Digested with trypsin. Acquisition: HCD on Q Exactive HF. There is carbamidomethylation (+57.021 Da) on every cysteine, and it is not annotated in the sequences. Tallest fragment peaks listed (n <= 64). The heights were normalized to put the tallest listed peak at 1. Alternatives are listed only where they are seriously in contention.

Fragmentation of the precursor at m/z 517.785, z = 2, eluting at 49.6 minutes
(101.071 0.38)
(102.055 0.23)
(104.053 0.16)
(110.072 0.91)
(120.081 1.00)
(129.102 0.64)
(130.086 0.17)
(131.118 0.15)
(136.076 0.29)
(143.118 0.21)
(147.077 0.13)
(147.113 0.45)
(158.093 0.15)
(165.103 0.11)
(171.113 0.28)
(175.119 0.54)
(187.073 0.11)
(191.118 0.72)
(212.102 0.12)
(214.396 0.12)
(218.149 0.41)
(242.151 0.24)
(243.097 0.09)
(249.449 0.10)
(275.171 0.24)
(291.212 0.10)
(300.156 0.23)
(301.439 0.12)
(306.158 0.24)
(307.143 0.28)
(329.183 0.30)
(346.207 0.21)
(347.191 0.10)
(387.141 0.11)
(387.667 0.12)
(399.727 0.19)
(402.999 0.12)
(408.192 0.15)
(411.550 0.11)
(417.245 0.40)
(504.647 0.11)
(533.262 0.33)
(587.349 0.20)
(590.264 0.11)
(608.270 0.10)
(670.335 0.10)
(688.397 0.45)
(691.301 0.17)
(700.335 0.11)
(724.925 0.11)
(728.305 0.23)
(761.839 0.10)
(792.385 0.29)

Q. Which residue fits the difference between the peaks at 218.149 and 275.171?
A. The gap amounts to 57.022; the matching residue is glycine (G) at residue mass 57.021.

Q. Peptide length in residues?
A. 11 residues long.

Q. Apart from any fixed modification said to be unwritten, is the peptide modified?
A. None.

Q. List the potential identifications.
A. AFQTAVAAGAK, probability 0.99

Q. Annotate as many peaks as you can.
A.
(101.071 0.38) [Imm-Q]
(102.055 0.23) [?]
(104.053 0.16) [?]
(110.072 0.91) [?]
(120.081 1.00) [Imm-F]
(129.102 0.64) [y1-H2O]
(130.086 0.17) [y1-NH3]
(131.118 0.15) [?]
(136.076 0.29) [?]
(143.118 0.21) [?]
(147.077 0.13) [?]
(147.113 0.45) [y1]
(158.093 0.15) [?]
(165.103 0.11) [?]
(171.113 0.28) [?]
(175.119 0.54) [?]
(187.073 0.11) [?]
(191.118 0.72) [a2]
(212.102 0.12) [?]
(214.396 0.12) [?]
(218.149 0.41) [y2]
(242.151 0.24) [int AVA]
(243.097 0.09) [?]
(249.449 0.10) [?]
(275.171 0.24) [y3]
(291.212 0.10) [?]
(300.156 0.23) [?]
(301.439 0.12) [?]
(306.158 0.24) [?]
(307.143 0.28) [?]
(329.183 0.30) [y4-NH3]
(346.207 0.21) [y4]
(347.191 0.10) [?]
(387.141 0.11) [?]
(387.667 0.12) [?]
(399.727 0.19) [y9-H2O(2+)]
(402.999 0.12) [?]
(408.192 0.15) [?]
(411.550 0.11) [?]
(417.245 0.40) [y5]
(504.647 0.11) [?]
(533.262 0.33) [?]
(587.349 0.20) [y7]
(590.264 0.11) [?]
(608.270 0.10) [?]
(670.335 0.10) [?]
(688.397 0.45) [y8]
(691.301 0.17) [?]
(700.335 0.11) [?]
(724.925 0.11) [?]
(728.305 0.23) [?]
(761.839 0.10) [?]
(792.385 0.29) [?]

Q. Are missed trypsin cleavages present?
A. No missed sites.

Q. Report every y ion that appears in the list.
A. y1, y2, y3, y4, y5, y7 and y8.

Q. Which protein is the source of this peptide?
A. hydroxymethylglutaryl-CoA lyase (HMGCL, I3LIL5), residues 160 to 170 (other genes whose proteins hold it: 2).

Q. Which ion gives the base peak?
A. The peak at m/z 120.081 is Imm-F: the immonium ion of phenylalanine.